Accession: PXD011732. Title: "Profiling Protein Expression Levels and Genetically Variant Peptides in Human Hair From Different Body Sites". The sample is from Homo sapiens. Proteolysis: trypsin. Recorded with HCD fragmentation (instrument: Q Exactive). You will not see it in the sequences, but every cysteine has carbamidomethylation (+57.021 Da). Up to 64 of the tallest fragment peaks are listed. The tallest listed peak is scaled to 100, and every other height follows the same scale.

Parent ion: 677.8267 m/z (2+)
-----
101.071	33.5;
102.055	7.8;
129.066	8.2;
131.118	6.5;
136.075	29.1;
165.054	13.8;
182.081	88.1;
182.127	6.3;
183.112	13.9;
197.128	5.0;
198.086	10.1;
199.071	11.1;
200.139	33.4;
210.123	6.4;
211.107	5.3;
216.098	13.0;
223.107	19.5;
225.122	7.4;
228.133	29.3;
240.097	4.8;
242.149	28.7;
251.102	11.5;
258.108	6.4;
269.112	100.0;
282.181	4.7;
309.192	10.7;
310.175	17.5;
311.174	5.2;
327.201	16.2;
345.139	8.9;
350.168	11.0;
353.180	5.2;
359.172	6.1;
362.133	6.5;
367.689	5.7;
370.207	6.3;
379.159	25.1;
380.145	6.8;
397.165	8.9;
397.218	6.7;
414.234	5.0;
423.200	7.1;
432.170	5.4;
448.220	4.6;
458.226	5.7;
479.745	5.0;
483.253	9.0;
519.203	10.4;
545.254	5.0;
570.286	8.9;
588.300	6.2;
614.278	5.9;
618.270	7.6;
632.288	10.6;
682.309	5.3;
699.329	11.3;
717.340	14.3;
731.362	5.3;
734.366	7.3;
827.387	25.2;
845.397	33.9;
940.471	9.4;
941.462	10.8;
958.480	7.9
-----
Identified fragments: 101.071 (a1), 102.055 (imm. E), 136.075 (imm. Y), 182.081 (y1), 198.086 (internal QS-18), 200.139 (a2), 210.123 (b2-18), 211.107 (b2-17), 216.098 (internal QS), 228.133 (b2), 240.097 (internal EQ-18), 242.149 (internal QL), 251.102 (y2-18), 258.108 (internal EQ), 269.112 (y2), 309.192 (b3-18), 310.175 (b3-17), 327.201 (b3), 345.139 (internal SEQ), 370.207 (internal QLQ), 379.159 (y3-18), 380.145 (y3-17), 414.234 (b4), 432.170 (internal SSEQ), 458.226 (internal SEQL), 483.253 (b5-18), 570.286 (b6-18), 588.300 (b6), 699.329 (b7-18), 717.340 (b7), 827.387 (b8-18), 845.397 (b8), 940.471 (b9-18), 941.462 (b9-17), 958.480 (b9)
Leading candidate: QVVSSSEQLQSY
Conf.: very high
Lower-ranked matches: none in contention
Modifications: none
Explained intensity: 74%
Cleavages seen: 9 of 11
Measured neutral mass: 1353.639 Da
Stretches of unproven order: Q1-V2